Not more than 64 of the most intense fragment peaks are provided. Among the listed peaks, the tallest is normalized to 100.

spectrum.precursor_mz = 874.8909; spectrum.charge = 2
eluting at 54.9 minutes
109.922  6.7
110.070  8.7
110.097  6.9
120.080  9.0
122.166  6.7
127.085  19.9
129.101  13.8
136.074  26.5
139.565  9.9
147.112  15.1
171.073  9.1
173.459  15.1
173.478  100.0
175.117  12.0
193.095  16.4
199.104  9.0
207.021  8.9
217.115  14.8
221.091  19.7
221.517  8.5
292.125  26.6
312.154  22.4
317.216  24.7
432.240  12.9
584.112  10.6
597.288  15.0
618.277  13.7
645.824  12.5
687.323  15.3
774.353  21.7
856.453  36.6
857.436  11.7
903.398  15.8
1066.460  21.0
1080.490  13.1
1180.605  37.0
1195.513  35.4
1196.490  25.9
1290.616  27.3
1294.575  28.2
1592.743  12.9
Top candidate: GYAYVEYESPEDAQK (prob. 99%)
Modified residues: none
Theoretical neutral mass: 1747.7577 Da
Mass error: +5.5 ppm
Explained intensity: 33%
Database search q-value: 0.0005
Measured neutral mass: 1747.767 Da
Order taken from the database: G1-Y2, P10-Q14
What each peak is: [(147.11, "y1"), (687.32, "y6"), (774.35, "y7"), (903.40, "y8"), (1066.46, "y9"), (1195.51, "y10"), (1294.58, "y11"), (221.09, "b2"), (292.13, "b3"), (129.10, "y1-H2O"), (193.10, "a2"), (136.07, "imm(Y)")]

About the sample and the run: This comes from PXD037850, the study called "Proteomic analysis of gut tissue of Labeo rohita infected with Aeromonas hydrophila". The sample is from Labeo rohita. The sample: material: intestine tissue; treatment: vehicle (PBS injection); time: 48 hours post infection. Proteins were proteolysed with trypsin. Mass spectrometer Orbitrap Fusion, fragmentation HCD.